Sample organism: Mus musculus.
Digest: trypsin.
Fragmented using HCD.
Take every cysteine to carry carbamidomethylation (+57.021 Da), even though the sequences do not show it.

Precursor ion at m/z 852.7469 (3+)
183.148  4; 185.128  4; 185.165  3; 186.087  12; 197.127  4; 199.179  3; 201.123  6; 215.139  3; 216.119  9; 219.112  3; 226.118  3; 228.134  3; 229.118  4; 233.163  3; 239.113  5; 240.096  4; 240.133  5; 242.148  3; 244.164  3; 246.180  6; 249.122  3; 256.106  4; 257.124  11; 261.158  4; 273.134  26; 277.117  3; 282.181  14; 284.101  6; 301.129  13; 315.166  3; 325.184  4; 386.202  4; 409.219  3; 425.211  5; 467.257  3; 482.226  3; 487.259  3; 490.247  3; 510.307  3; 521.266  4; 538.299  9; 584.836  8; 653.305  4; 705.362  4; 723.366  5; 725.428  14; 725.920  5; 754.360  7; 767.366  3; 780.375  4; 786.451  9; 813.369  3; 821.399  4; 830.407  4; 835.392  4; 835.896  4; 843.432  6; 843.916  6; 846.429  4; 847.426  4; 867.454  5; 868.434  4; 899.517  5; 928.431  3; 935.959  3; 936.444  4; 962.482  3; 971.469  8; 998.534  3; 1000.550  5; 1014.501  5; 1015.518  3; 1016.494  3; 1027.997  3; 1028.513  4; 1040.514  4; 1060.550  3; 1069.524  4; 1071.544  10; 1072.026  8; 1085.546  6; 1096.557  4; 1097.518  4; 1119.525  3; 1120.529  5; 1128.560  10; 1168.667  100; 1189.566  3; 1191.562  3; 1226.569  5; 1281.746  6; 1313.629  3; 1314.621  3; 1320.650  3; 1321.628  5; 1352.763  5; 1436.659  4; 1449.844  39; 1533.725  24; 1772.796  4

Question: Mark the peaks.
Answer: 246.180 = y(2) | 273.134 = a(2) | 284.101 = b(2)-17 | 301.129 = b(2) | 315.166 = internal NSL | 386.202 = internal NSLA | 409.219 = internal AVTH | 490.247 = y(4) | 653.305 = y(5) | 754.360 = y(6) | 767.366 = y(13)^2 | 835.896 = y(14)^2 | 867.454 = y(7) | 868.434 = b(8)-18 | 935.959 = y(16)^2 | 962.482 = y(17)-18^2 | 971.469 = y(17)^2 | 1014.501 = y(8) | 1027.997 = y(18)^2 | 1071.544 = y(19)^2 | 1085.546 = y(9) | 1128.560 = y(20)^2 | 1436.659 = y(12) | 1533.725 = y(13)

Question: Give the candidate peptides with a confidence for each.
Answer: NWNSLAVTHPGYMAFLTYDEVK (high, 99%)
Further peaks fit a co-eluting peptide: NAAPALPATLGALEQLR, charge 2, m/z 853.48; its peaks: 186.087 = b(2) | 257.124 = b(3) | 425.211 = b(5) | 538.299 = b(6) | 1168.667 = y(11) | 1281.746 = y(12) | 1449.844 = y(14)